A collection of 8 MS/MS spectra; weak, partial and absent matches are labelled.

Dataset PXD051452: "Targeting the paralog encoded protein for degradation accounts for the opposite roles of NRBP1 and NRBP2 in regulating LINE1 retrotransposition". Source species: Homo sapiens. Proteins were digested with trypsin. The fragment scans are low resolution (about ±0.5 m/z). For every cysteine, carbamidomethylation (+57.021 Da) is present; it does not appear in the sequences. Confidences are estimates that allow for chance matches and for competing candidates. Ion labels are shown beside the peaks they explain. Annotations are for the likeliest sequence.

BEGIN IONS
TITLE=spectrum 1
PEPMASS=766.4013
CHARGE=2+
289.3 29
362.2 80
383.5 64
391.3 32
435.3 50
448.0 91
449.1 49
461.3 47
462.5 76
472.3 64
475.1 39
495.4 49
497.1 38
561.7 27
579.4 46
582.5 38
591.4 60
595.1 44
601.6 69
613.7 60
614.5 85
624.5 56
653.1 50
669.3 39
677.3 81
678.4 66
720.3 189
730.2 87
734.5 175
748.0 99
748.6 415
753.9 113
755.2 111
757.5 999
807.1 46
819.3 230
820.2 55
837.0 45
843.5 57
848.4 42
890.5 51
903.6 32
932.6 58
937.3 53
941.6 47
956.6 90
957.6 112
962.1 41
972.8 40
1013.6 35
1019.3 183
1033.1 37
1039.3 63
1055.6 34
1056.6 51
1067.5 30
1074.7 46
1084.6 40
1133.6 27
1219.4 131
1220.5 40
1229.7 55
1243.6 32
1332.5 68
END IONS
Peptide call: none found

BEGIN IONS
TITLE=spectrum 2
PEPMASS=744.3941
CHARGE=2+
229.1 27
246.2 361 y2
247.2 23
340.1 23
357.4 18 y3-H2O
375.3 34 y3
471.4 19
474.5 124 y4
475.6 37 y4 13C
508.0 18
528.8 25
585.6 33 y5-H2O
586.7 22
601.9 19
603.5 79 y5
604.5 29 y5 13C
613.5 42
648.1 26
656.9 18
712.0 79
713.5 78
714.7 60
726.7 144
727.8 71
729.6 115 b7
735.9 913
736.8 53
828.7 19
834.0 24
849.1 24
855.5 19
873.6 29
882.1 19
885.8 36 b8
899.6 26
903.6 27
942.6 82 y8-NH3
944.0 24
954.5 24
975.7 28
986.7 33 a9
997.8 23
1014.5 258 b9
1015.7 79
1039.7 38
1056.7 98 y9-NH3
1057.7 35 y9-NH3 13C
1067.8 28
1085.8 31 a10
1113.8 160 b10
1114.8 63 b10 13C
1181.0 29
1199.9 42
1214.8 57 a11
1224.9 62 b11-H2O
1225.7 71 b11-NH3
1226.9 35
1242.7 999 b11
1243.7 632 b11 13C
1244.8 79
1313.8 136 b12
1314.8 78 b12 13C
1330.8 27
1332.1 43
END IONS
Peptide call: ASLE[+14.0157]NSLREVEAR, likely, 70%; or another sequence or form, unlikely, 30%

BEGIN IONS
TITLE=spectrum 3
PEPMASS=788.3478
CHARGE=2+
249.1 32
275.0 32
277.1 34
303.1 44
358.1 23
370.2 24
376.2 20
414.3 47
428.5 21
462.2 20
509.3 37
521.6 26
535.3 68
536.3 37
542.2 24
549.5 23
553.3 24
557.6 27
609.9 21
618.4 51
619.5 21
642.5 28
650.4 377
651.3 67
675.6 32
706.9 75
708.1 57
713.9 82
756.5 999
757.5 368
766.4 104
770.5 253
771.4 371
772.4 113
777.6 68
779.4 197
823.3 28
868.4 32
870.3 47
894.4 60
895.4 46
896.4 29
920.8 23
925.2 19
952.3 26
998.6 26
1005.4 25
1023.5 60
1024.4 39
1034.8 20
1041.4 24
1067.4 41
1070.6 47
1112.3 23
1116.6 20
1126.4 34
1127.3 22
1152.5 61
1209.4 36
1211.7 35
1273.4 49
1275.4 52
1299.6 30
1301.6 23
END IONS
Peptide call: no peptide assigned

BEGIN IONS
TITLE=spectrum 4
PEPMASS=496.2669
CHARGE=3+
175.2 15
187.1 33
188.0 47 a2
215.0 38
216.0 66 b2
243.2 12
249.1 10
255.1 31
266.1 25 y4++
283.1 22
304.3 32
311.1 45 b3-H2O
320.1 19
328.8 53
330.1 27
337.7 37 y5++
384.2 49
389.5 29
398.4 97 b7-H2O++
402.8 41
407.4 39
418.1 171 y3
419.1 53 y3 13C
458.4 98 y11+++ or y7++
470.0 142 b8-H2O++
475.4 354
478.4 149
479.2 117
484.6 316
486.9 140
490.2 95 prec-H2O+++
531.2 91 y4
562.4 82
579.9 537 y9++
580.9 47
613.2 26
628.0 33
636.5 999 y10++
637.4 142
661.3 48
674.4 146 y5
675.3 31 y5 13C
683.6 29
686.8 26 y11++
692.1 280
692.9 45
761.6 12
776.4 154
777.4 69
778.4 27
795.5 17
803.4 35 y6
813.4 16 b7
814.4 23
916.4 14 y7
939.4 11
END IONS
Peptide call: NTINKLEE[+14.0157]LNER, probable, 90%
Matched intensity: 52%
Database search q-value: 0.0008
Species: Homo sapiens
Residues whose order the peaks leave open: N4-K5, N10-R12

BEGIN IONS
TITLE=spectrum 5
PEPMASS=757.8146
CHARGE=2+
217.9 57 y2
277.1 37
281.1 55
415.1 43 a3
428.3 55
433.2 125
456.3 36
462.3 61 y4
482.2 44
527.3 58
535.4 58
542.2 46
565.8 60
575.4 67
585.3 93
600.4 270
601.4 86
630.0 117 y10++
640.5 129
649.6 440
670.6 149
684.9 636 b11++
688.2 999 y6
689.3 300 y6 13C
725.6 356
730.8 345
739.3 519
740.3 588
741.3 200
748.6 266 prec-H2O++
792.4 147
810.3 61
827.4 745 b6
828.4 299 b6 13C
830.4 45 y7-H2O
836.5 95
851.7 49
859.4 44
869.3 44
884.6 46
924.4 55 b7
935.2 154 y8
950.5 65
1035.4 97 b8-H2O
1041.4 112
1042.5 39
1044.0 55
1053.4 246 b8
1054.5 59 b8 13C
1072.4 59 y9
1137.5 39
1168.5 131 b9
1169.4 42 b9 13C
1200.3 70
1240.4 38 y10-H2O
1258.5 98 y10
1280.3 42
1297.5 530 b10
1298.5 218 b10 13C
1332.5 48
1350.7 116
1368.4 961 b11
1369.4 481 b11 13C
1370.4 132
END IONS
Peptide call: [+42.0106]-LTWHSCPEDEAQ, likely, 80%; or another sequence or form, unlikely, 20%

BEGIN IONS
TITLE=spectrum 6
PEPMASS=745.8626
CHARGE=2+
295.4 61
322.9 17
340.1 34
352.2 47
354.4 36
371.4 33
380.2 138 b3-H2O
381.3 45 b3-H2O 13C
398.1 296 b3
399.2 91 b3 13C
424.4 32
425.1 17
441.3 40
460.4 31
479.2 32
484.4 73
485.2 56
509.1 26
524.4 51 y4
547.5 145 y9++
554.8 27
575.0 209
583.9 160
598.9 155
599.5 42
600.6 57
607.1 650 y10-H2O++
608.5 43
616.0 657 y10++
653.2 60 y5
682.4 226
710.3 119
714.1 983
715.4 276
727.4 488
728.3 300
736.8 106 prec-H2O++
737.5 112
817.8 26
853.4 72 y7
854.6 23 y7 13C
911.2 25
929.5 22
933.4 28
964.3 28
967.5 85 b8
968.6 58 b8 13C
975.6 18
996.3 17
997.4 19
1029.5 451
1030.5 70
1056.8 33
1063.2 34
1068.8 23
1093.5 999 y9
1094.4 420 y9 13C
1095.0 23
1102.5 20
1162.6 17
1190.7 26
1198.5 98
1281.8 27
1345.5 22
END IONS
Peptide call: FLHPE[+14.0157]VTETM[+15.9949]EK, probable, 85%; or another sequence or form, unlikely, 15%
Matched intensity: 45%
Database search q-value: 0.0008
Species: Homo sapiens
Residues whose order the peaks leave open: F1-L2, P4-E5, V6-T7, T9-K12

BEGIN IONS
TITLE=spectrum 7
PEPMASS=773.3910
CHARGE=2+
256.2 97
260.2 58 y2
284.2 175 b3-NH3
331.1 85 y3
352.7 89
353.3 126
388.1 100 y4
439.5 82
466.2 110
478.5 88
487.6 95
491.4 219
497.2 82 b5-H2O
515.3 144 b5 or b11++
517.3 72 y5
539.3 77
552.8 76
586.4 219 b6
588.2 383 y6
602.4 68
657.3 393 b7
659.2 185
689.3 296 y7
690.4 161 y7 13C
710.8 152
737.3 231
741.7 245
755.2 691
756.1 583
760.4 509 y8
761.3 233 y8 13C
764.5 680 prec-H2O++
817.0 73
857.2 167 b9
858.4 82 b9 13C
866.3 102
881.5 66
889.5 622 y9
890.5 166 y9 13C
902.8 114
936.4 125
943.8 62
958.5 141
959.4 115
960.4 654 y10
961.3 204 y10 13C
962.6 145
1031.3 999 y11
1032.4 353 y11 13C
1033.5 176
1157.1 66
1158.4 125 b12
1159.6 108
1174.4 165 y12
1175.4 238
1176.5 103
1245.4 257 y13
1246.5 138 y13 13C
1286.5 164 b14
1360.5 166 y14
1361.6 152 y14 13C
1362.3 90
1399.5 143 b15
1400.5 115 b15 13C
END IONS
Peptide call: GKDAE[+14.0157]AAEATAEGALK, probable, 90%
Matched intensity: 63%
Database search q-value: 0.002
Species: Homo sapiens
Residues whose order the peaks leave open: G1-K2

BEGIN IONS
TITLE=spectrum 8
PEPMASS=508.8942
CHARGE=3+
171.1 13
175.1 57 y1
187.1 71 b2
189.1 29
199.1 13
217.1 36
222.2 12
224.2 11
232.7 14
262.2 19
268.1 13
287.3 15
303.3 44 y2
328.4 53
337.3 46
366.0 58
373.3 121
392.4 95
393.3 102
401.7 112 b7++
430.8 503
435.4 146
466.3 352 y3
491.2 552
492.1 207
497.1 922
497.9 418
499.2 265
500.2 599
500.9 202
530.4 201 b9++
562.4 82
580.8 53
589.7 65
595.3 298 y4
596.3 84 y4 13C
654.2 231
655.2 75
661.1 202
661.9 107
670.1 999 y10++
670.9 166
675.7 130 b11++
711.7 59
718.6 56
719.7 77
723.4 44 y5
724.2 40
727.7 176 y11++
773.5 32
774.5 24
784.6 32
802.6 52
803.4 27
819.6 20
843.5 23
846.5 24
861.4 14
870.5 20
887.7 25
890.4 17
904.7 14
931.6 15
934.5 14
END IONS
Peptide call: ADSERQ[+0.9840]NQEYQR, possible, 50%; or ADSERQN[+0.9840]QEYQR, possible, 45%
Species: Homo sapiens